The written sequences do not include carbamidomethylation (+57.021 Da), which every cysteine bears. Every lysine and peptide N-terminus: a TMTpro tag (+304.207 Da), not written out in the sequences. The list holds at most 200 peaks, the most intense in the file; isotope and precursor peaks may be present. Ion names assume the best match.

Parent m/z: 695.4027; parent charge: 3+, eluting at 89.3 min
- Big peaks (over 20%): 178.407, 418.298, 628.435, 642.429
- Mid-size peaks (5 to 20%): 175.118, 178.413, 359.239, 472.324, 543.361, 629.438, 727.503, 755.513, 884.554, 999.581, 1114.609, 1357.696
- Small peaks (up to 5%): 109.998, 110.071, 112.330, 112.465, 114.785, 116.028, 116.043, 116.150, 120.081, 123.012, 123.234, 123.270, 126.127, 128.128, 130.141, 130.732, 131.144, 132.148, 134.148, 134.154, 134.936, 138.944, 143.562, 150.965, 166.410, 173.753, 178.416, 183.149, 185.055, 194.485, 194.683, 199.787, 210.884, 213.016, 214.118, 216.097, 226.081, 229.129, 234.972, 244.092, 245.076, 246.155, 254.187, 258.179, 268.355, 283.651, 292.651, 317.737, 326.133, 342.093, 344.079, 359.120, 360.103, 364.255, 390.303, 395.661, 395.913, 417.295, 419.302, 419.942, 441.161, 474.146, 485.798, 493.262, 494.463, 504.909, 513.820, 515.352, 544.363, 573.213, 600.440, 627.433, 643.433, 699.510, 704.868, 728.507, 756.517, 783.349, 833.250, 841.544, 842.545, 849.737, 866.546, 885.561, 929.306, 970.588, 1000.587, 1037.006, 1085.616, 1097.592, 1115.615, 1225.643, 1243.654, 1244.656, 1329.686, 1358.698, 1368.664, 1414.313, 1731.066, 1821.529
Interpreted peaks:
126.127  tag reporter
128.128  tag reporter
130.141  tag reporter
131.144  tag reporter
132.148  tag reporter
134.148  tag reporter
134.154  tag reporter
175.118  y1
214.118  int(VN)
216.097  int(NE-CO)
226.081  int(NE-H2O)
229.129  y2-NH3
244.092  int(NE)
245.076  int(ED)
246.155  y2
342.093  int(EDD-H2O)
359.120  int(NED)
359.239  y3
360.103  int(EDD)
390.303  a1
418.298  b1
419.302  b1 M+1
472.324  y4
474.146  int(NEDD)
515.352  b2
543.361  y5
544.363  y5 M+1
600.440  a3
628.435  b3
629.438  b3 M+1
642.429  y6
643.433  y6 M+1
699.510  a4
727.503  b4
728.507  b4 M+1
755.513  y7
756.517  y7 M+1
841.544  b5
842.545  b5 M+1
866.546  y8-H2O
884.554  y8
885.561  y8 M+1
970.588  b6
999.581  y9
1000.587  y9 M+1
1085.616  b7
1097.592  y10-NH3
1114.609  y10
1115.615  y10 M+1
1225.643  y11-H2O
1243.654  y11
1244.656  y11 M+1
1329.686  b9
1357.696  y12
1358.698  y12 M+1
Match: LPIVNEDDELVAIIAR
P(correct): 99%
Error: +0.6 ppm
Matched intensity: 61%
Protein: Inosine-5'-monophosphate dehydrogenase 2 (IMPDH2, P12268)
Precursor neutral mass: 2083.186 Da
Residues the ladder does not order: none

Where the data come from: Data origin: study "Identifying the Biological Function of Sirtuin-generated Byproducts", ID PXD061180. The sample was prepared from Homo sapiens. Sample details: strain: HCT116; material: cell lysate; extract: soluble fraction after 48-58 °C heat gradient; multiplexed treatments: water control, O-acetyl-ADP-ribose, ADP-ribose, nicotinamide, NAD, AMP (1 mM each). Cleavage enzyme: trypsin. Data were collected with HCD fragmentation on Orbitrap Fusion Lumos.